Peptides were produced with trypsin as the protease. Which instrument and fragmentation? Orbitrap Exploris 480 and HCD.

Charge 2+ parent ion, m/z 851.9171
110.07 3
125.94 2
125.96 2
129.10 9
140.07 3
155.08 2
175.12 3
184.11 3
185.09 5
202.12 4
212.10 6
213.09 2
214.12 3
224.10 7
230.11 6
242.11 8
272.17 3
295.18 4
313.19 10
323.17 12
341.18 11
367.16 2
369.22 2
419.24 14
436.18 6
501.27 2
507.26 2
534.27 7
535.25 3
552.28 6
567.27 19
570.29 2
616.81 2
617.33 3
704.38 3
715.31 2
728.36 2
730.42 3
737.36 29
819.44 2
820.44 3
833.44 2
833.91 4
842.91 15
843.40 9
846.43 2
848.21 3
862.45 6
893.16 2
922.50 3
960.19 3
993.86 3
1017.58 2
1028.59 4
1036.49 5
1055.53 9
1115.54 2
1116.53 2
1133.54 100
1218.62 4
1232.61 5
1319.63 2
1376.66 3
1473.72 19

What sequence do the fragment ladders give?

For precursor m/z 851.9171 and charge 2+: neutral mass 1701.820 Da.

The y ions, taken from the C-terminus, build up from water plus a proton (19.018):
y1 175.12: +156.10 = R
y2 272.17: +97.05 = P
y3 419.24: +147.07 = F
y4 534.27: +115.03 = D
y6 704.38: +170.11 = tentatively A + V, or G + L/I, order unknown
y8 862.45: +158.07 = tentatively A + S, or G + T, order unknown
y ion 1036.49: +174.04 = tentatively A + C, order unknown
y ion 1133.54: +97.05 = P
y ion 1232.61: +99.07 = V
y ion 1319.63: +87.02 = S
y ion 1376.66: +57.03 = G
y ion 1473.72: +97.06 = P
Gap from the last y ion to MH+: 229.11 = tentatively Q + T, order unknown

Series: b; read from: N-terminus; start: a proton (1.007):
b2 230.11: +229.10 = tentatively Q + T, order unknown
b ion 570.29: +340.18 = residues not identified by this step

Together the steps give [229.10 Da]PGSVP[174.04 Da][158.07 Da][170.11 Da]DFPR, with each open stretch written as its mass.

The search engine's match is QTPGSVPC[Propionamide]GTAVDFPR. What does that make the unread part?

229.10 = QT (calculated 229.106)
174.04 = C[Propionamide] (calculated 174.046)
158.07 = GT (calculated 158.069)
170.11 = AV (calculated 170.106)
Calculated mass 1701.814 Da; observed 1701.820 Da.

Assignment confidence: 0.90
Interpreted peaks: 175.12 is y(1) | 202.12 is a(2) | 212.10 is b(2)-H2O | 213.09 is b(2)-NH3 | 224.10 is PGS-H2O internal | 230.11 is b(2) | 242.11 is PGS internal | 272.17 is y(2) | 341.18 is PGSV internal | 367.16 is b(4)-NH3 | 419.24 is y(3) | 534.27 is y(4) | 552.28 is b(6)-H2O | 567.27 is y(10)^2 | 570.29 is b(6) | 616.81 is y(11)^2 | 704.38 is y(6) | 737.36 is y(14)^2 | 842.91 is prec-H2O^2 | 843.40 is prec-NH3^2 | 862.45 is y(8) | 1036.49 is y(9) | 1133.54 is y(10) | 1232.61 is y(11) | 1319.63 is y(12) | 1376.66 is y(13) | 1473.72 is y(14)